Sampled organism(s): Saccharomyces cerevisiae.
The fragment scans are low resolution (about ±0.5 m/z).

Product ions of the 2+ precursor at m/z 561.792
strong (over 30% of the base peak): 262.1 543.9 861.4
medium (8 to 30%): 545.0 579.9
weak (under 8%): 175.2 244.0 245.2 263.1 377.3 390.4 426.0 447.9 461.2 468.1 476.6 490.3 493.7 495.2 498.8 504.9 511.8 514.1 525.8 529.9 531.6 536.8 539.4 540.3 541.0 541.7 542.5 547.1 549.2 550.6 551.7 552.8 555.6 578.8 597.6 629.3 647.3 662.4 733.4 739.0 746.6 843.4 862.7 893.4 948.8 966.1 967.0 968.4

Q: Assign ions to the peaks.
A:
y1 +R	175.2
y2 +S	262.1
b2 +[TMT6plex]-C[Carbamidomethyl]A	461.2
b6	861.4
y2-17	245.2
prec-18^2+	552.8

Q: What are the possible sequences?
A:
1. [TMT6plex]-C[Carbamidomethyl]AVSVDSR: 0.99